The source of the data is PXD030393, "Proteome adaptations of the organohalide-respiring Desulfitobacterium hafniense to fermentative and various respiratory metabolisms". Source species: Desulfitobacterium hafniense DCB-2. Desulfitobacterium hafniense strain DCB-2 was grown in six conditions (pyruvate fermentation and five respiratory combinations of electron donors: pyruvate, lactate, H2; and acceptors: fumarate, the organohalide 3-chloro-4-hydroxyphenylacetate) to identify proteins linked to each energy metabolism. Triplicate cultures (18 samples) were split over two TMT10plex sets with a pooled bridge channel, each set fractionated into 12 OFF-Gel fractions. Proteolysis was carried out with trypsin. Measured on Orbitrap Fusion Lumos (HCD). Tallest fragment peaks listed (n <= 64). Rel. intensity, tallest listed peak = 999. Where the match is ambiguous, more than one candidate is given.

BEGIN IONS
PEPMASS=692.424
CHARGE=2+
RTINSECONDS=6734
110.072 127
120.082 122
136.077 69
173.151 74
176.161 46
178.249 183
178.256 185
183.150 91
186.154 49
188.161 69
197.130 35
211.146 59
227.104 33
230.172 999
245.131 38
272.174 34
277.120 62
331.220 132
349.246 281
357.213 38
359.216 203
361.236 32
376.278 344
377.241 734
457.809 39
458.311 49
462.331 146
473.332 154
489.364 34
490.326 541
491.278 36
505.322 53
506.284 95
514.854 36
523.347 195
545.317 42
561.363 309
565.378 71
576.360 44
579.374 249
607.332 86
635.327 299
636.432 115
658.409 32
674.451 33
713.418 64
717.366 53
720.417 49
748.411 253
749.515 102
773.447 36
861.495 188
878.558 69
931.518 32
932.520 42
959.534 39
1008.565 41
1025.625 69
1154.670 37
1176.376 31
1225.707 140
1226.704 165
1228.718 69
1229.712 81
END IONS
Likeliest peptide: (+229.16)-EFELLFK(+229.16)
Chance of being right: 99%
Also possible: none
Matched intensity: 41%
Backbone bonds with an ion: 6 of 6
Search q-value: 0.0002
Protein: Heme response regulator HssR (Dhaf_1740, B8FPX2)
Position in protein: 155-161
Protein's organism: Desulfitobacterium hafniense
Measured neutral mass: 1382.833 Da
Stretches of unproven order: none
Matched peaks:
120.082: F immonium
230.172: whole tag
331.220: a1
359.216: b1
376.278: y1
506.284: b2
523.347: y2
607.332: a3
635.327: b3
636.432: y3
720.417: a4
748.411: b4
749.515: y4
861.495: b5
878.558: y5
1008.565: b6
1025.625: y6